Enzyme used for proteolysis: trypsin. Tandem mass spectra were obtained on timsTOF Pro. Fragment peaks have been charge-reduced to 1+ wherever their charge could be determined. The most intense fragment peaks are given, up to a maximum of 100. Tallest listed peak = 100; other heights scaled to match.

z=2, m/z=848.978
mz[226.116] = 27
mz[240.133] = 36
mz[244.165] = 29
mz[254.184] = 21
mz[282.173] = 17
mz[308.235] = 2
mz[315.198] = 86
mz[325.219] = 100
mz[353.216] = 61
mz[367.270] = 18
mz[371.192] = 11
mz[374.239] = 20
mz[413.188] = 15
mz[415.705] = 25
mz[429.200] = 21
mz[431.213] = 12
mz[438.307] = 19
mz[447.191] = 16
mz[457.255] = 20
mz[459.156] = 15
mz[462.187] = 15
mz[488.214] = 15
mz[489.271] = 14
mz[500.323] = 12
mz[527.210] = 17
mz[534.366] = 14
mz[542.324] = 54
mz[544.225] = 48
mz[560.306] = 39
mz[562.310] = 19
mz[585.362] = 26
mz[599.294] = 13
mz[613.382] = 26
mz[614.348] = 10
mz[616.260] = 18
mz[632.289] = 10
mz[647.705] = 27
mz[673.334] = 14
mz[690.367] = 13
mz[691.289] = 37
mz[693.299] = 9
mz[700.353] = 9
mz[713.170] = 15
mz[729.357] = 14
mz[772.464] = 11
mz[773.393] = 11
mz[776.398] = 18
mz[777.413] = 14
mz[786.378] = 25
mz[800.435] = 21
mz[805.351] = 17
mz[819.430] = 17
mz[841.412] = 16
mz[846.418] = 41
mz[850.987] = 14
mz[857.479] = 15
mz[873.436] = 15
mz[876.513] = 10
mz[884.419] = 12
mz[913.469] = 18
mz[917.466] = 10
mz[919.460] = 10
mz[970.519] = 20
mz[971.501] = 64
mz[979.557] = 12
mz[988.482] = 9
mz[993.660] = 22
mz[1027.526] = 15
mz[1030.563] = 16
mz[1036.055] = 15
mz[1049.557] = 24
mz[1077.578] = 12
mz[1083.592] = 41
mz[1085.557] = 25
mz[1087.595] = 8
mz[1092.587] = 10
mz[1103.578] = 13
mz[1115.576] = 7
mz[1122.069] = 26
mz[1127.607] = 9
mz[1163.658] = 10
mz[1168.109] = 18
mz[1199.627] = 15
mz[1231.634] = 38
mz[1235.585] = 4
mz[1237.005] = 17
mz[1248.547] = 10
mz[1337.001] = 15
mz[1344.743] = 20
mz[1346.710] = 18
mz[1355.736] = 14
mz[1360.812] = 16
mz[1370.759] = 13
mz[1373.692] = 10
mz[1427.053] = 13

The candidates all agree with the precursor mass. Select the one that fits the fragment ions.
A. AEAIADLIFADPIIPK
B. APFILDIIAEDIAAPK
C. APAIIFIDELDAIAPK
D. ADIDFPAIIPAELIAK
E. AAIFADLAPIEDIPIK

C, that is, APAIIFIDELDAIAPK. Per candidate, the matched b and y ions number 1 for A, 5 for B, 11 for C, 0 for D and 1 for E.

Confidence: very high
Fragment assignments: 240.133 = b3, 244.165 = y2, 315.198 = y3, 325.219 = a4, 353.216 = b4, 371.192 = internal-DAIA, 374.239 = internal-IIF, 489.271 = internal-IFID, 613.382 = b6, 614.348 = y6, 970.519 = b9, 971.501 = y9, 1083.592 = b10, 1231.634 = y11, 1344.743 = y12